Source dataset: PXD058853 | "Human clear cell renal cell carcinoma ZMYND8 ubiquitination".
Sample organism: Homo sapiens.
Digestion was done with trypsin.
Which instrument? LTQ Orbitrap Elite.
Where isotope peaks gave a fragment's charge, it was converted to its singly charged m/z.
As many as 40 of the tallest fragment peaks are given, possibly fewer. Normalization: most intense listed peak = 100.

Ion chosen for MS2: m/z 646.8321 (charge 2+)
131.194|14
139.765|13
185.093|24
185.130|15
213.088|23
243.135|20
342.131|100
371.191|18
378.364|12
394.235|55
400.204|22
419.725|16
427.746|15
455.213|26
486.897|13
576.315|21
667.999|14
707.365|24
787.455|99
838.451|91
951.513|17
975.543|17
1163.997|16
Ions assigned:
400.20	y3+ +HML
838.45	y7+
419.73	y7++
213.09	b2+ +DP
342.13	b3+ +E
455.21	b4+ +L
185.09	a2+
243.14	int(EL)
576.32	int(PEVIH)
ID: DPELPEVIHML
Posterior probability: 0.75